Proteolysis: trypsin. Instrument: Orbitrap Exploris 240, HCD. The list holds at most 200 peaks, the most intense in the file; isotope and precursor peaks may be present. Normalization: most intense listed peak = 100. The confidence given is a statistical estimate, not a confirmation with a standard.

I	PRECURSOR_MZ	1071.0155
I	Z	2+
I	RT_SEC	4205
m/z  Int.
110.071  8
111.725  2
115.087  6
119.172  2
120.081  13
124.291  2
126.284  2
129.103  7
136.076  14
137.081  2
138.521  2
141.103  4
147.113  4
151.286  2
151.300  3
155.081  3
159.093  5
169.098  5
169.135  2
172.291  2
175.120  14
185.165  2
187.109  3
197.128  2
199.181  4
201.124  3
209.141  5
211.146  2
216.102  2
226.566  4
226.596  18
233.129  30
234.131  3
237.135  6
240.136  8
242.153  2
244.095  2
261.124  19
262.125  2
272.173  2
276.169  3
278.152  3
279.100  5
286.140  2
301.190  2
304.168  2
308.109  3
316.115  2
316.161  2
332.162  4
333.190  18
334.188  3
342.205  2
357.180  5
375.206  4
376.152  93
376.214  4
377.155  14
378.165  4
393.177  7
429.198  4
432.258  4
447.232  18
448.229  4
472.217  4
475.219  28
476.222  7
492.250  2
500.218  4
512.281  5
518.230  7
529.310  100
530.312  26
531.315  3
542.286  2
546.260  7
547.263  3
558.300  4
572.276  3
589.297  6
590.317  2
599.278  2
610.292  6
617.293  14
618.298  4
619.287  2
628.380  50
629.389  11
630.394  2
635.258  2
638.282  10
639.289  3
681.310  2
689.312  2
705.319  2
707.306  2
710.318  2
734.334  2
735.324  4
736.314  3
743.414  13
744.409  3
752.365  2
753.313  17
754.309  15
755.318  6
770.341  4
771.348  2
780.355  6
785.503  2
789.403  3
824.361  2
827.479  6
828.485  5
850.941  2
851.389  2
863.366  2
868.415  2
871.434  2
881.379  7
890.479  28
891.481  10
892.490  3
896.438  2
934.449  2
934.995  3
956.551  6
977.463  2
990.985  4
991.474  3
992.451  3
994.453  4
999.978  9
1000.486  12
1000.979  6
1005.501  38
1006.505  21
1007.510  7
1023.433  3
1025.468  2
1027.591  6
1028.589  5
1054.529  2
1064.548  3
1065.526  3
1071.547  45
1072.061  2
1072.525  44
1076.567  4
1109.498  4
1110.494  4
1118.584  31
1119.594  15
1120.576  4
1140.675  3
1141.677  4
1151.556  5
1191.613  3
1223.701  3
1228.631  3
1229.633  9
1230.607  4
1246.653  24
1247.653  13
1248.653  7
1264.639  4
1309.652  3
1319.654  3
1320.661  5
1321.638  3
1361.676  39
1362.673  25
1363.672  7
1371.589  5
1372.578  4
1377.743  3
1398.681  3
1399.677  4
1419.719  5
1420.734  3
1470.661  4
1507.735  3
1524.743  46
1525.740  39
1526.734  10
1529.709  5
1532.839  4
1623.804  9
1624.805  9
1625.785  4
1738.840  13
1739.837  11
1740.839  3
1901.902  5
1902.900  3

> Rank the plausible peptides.
AAPYDVYDQLDFDVPVGTR (0.99)

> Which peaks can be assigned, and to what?
115.087 a2, 120.081 imm(F), 136.076 imm(Y), 137.081 imm(Y) 13C, 141.103 int. AP-CO, 169.098 int. AP, 169.135 int. VP-CO, 175.120 y1, 197.128 int. VP, 233.129 int. PY-CO, 234.131 int. PY-CO 13C, 240.136 b3, 242.153 int. QL, 244.095 int. DQ, 261.124 int. PY, 262.125 int. PY 13C, 276.169 y2, 279.100 int. YD, 316.161 y3-NH3, 332.162 int. APY, 333.190 y3, 357.180 int. DQL, 376.152 int. PYD, 377.155 int. PYD 13C, 378.165 int. YDV, 432.258 y4, 475.219 int. PYDV, 476.222 int. PYDV 13C, 500.218 b5-H2O, 512.281 y5-NH3, 518.230 b5, 529.310 y5, 530.312 y5 13C, 531.315 y5 13C2, 589.297 a6, 599.278 b6-H2O, 617.293 b6, 618.298 b6 13C, 628.380 y6, 638.282 int. PYDVY, 639.289 int. PYDVY 13C, 743.414 y7, 752.365 a7, 753.313 int. PYDVYD, 780.355 b7, 890.479 y8, 891.481 y8 13C, 892.490 y8 13C2, 990.985 y17-H2O++, 991.474 y17-NH3++, 999.978 y17++, 1000.486 y17++ 13C, 1000.979 y17++ 13C2, 1005.501 y9, 1006.505 y9 13C, 1007.510 y9 13C2, 1023.433 b9, 1118.584 y10, 1119.594 y10 13C, 1228.631 y11-H2O, 1229.633 y11-NH3, 1246.653 y11, 1247.653 y11 13C, 1248.653 y11 13C2, 1361.676 y12, 1362.673 y12 13C, 1363.672 y12 13C2, 1507.735 y13-NH3, 1524.743 y13, 1525.740 y13 13C, 1526.734 y13 13C2, 1623.804 y14, 1624.805 y14 13C, 1738.840 y15, 1739.837 y15 13C, 1740.839 y15 13C2, 1901.902 y16, 1902.900 y16 13C

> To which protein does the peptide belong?
NADH dehydrogenase [ubiquinone] iron-sulfur protein 2 (NAD7, P93306), residues 236 to 254 (other genes whose proteins hold it: 1).

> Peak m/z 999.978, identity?
The peak at m/z 999.978 belongs to y17++, i.e. the last 17 residues (PYDVYDQLDFDVPVGTR), charge 2+.

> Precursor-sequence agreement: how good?
Theoretical m/z 1071.0129; mass error +2.4 ppm.